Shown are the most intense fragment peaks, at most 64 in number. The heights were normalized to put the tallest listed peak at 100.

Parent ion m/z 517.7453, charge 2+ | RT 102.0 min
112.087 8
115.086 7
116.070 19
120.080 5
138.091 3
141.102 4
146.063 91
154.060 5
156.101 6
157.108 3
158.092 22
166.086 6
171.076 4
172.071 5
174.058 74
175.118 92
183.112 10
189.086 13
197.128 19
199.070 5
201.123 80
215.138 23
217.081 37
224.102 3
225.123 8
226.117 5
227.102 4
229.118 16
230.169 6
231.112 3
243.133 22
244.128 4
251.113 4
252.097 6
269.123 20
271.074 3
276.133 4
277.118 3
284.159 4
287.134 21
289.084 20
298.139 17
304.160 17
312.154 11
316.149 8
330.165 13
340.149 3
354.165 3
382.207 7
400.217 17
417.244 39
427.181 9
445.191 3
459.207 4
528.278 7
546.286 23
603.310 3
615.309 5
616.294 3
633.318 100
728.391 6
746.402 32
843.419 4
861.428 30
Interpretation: [Acetyl]-MDLSELER, almost certain
Precursor mass error: +1.0 ppm; Explained intensity: 84%; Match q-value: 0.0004; Species: Homo sapiens
Annotation: immonium R-17 112.087, a1 146.063, y1-18 157.108, y1-17 158.092, b1 174.058, y1 175.118, internal LS-18 183.112, internal SE-28 189.086, internal SE-18 199.070, internal LS 201.123, internal EL-28 215.138, internal SE 217.081, internal EL-18 225.123, internal DL 229.118, internal EL 243.133, b2-18 271.074, y2-17 287.134, b2 289.084, internal DLS-18 298.139, y2 304.160, internal LSE-18 312.154, internal DLS 316.149, internal LSE 330.165, y3-17 400.217, y3 417.244, internal DLSE 445.191, internal SELE 459.207, y4-18 528.278, y4 546.286, y5-18 615.309, y5-17 616.294, y5 633.318, y6-18 728.391, y6 746.402, y7-18 843.419, y7 861.428

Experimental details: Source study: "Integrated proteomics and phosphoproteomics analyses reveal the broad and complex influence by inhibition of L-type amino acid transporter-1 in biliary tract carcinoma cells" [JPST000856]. The sample is from Homo sapiens. Conditions of this sample: strain: KKU-100; material: biliary tract cancer cells; extract: whole proteome. Digestion enzyme: trypsin. Acquisition instrument: Q Exactive.